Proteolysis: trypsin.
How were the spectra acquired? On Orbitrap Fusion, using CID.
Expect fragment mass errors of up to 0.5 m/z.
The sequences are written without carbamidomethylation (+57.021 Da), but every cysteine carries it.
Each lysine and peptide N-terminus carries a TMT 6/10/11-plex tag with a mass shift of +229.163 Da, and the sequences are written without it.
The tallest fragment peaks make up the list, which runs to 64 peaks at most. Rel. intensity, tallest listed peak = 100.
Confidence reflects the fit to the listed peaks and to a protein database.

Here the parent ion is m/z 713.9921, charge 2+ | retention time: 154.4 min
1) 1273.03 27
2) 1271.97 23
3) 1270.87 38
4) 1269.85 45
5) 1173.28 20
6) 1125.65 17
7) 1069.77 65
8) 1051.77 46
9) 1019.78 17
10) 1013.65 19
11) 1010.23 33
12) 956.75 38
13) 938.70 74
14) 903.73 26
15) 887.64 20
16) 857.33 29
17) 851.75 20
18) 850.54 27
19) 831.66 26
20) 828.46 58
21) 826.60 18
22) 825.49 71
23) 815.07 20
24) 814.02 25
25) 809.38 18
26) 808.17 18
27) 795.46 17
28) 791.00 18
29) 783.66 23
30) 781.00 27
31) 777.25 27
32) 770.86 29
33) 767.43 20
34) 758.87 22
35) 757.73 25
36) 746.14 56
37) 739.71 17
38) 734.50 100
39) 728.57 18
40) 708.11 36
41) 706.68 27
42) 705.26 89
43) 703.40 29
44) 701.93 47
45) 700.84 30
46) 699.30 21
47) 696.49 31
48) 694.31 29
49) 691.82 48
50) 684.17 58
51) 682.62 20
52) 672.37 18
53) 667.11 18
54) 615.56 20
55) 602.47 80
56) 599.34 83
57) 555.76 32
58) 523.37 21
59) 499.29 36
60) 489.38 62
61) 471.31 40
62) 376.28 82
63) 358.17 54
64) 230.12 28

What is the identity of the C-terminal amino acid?
That is lysine (K).

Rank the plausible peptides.
QLQLILLK
Match confidence: 90%
Other possibilities: QLQLLLLK - 10%
Leucine and isoleucine cannot be told apart here.

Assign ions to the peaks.
b1 at 358.17 | y1 at 376.28 | b2 at 471.31 | y2 at 489.38 | b3 at 599.34 | y3 at 602.47 | precursor-H2O 2+ at 705.26 | b5 at 825.49 | b5 M+1 at 826.60 | y5 at 828.46 | b6 at 938.70 | y6 at 956.75 | b7 at 1051.77 | y7 at 1069.77

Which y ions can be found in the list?
y1, y2, y3, y5, y6 and y7.